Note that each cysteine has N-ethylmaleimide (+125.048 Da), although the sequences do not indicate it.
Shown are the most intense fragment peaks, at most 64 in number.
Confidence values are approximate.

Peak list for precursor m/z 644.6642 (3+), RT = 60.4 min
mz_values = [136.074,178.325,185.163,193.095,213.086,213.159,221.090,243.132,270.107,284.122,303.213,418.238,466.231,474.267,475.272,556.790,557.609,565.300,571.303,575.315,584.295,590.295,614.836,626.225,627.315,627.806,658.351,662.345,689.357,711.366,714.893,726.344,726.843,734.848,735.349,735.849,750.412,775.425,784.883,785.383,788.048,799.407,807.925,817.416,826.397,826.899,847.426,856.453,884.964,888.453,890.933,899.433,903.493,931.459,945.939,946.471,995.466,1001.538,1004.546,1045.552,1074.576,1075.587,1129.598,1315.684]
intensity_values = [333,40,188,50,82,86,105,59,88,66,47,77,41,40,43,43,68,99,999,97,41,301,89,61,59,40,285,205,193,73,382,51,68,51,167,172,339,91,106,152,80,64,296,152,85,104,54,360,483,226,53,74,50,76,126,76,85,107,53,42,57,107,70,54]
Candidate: YGPDALSVQLAQVGDDRK (confidence 99%)
Formula: C83H134N24O29
Calculated mass: 1930.9749 Da
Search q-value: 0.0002
Neutral mass: 1930.971 Da
Residues the ladder does not order: G14-D15, R17-K18
Marked peaks: immonium Y (136.074); a2 (193.095); int. PD (213.086); b2 (221.090); int. GPD (270.107); int. PDA (284.122); y2 (303.213); y3 (418.238); y10-NH3++ (556.790); y10++ (565.300); y16+++ (571.303); y5 (590.295); y11++ (614.836); y12++ (658.351); y6 (689.357); y13++ (714.893); y14++ (750.412); b8-H2O (785.383); y7-H2O (799.407); y15++ (807.925); y7 (817.416); y16++ (856.453); y17++ (884.964); y8 (888.453); b9 (931.459); y9 (1001.538); y10 (1129.598); y12 (1315.684)
Likely interfering peptide: MRGEEASIEHLSQVTQLSTGEIR (4+, m/z 643.58): y4 (474.267); y5 (575.315); y6 (662.345); y8 (903.493)

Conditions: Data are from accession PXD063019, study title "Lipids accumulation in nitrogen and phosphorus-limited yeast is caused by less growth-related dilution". Organisms in this study: Yarrowia lipolytica and Rhodotorula toruloides. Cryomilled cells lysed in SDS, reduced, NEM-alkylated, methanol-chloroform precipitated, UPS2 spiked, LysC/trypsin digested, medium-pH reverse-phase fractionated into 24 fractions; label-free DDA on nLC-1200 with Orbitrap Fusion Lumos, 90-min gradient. Recorded for this sample: strain: IFO0880; material: cells; method: label-free data-dependent acquisition, Orbitrap Fusion Lumos. Enzymatic digestion was performed using trypsin. The technique used to fragment the peptides was HCD.